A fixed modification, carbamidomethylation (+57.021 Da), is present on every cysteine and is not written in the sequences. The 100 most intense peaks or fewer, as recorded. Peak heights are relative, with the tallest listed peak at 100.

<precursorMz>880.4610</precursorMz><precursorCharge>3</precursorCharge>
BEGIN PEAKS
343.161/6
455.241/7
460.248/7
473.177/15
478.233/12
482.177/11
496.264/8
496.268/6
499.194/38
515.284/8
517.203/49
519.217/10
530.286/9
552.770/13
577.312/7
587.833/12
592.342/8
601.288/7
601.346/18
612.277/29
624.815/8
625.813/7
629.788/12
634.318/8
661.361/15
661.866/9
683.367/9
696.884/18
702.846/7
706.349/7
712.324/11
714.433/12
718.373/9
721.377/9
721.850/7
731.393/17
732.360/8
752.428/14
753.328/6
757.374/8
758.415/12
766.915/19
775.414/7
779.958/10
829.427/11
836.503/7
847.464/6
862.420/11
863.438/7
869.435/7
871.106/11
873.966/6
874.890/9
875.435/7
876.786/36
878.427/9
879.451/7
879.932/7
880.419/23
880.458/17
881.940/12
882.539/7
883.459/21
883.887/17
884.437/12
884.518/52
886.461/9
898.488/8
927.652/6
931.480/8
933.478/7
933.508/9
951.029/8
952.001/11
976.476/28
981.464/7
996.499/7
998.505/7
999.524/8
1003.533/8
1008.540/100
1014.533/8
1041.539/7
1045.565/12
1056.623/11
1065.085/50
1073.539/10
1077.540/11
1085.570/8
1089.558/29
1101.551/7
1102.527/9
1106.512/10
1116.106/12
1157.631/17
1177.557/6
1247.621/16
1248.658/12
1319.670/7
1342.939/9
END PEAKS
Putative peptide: QLVAQGHVLDLFASALDQVGVAEMK
Certainty: 90%
PTMs: none
Bond coverage: 8 of 24
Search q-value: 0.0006
Annotation:
y4	478.23
y5	577.31
b11++	587.83
y6	634.32
b12++	661.36
b12++ iso1	661.87
b13++	696.88
b14-H2O++	731.39
b15-H2O++	766.92
y9	976.48
b19++	1003.53
y20-H2O++	1041.54
y10	1089.56
b11-NH3	1157.63
y12	1247.62

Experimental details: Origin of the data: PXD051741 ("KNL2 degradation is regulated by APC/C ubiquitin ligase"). The origin of the sample is Arabidopsis thaliana. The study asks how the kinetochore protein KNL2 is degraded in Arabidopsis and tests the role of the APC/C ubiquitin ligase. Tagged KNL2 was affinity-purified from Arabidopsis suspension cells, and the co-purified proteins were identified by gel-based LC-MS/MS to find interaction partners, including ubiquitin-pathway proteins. Sample conditions: extract: IgG bead affinity purification, in-gel tryptic digest. Protein digestion was performed with trypsin. Instrument: maXis.